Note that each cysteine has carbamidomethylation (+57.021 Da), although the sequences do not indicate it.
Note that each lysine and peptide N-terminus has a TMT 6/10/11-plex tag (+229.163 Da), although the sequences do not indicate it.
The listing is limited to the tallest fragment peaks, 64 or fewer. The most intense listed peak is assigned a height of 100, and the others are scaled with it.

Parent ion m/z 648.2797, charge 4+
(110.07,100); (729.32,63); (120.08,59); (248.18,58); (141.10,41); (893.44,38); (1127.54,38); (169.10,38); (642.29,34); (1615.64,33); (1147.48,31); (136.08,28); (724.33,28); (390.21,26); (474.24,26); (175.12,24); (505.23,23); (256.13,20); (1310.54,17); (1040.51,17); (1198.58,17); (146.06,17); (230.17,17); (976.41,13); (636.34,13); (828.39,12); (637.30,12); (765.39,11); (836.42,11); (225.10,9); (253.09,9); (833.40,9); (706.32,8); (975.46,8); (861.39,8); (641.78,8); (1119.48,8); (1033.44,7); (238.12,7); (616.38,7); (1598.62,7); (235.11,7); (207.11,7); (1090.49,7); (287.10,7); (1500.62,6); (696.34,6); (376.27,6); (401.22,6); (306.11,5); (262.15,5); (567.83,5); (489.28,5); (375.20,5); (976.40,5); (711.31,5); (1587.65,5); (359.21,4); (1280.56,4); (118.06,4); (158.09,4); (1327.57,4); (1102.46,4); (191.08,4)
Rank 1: EDYSHDGNYW[Trp->Kynurenin]DFVSHDQSR
Assignment confidence: 90%
Modifications: oxidation to kynurenine on W10 | Elemental formula: C109[13C]4H153N30[15N]O40 | Precursor mass error: -3.8 ppm | Bonds covered: 18 of 18 | Taxon: Nematostella vectensis | Precursor neutral mass: 2589.090 Da
Fragment assignments:
(110.07,100) "immonium H"; (729.32,63) "y(6)"; (120.08,59) "immonium F"; (248.18,58) "unknown"; (141.10,41) "unknown"; (893.44,38) "unknown"; (1127.54,38) "unknown"; (169.10,38) "unknown"; (642.29,34) "y(5)"; (1615.64,33) "b(11)"; (1147.48,31) "b(8)"; (136.08,28) "immonium Y"; (724.33,28) "b(4)"; (390.21,26) "y(3)"; (474.24,26) "b(2)"; (175.12,24) "y(1)"; (505.23,23) "y(4)"; (256.13,20) "unknown"; (1310.54,17) "b(9)"; (1040.51,17) "unknown"; (1198.58,17) "unknown"; (146.06,17) "unknown"; (230.17,17) "whole tag"; (976.41,13) "b(6)"; (636.34,13) "unknown"; (828.39,12) "y(7)"; (637.30,12) "b(3)"; (765.39,11) "unknown"; (836.42,11) "unknown"; (225.10,9) "internal-SH"; (253.09,9) "internal-HD"; (833.40,9) "a(5)"; (706.32,8) "b(4)-H2O"; (975.46,8) "y(8)"; (861.39,8) "b(5)"; (641.78,8) "unknown"; (1119.48,8) "a(8)"; (1033.44,7) "b(7)"; (238.12,7) "unknown"; (616.38,7) "unknown"; (1598.62,7) "b(11)-NH3"; (235.11,7) "unknown"; (207.11,7) "unknown"; (1090.49,7) "y(9)"; (287.10,7) "internal-DGN"; (1500.62,6) "b(10)"; (696.34,6) "a(4)"; (376.27,6) "unknown"; (401.22,6) "unknown"; (306.11,5) "internal-W[Trp->Kynurenin]D"; (262.15,5) "y(2)"; (567.83,5) "unknown"; (489.28,5) "unknown"; (375.20,5) "unknown"; (976.40,5) "unknown"; (711.31,5) "y(6)-H2O"; (1587.65,5) "a(11)"; (359.21,4) "b(1)"; (1280.56,4) "y(10)"; (118.06,4) "unknown"; (158.09,4) "y(1)-NH3"; (1327.57,4) "unknown"; (1102.46,4) "unknown"; (191.08,4) "unknown"

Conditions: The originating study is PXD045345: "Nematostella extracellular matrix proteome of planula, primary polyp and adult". This sample is of Nematostella vectensis origin. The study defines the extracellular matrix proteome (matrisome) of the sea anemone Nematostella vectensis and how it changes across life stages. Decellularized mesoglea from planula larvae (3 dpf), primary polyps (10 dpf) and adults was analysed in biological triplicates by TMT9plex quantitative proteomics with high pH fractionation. Recorded for this sample: material: decellularized mesoglea (extracellular matrix). Proteins were cut into peptides with trypsin. MS instrument: Q Exactive.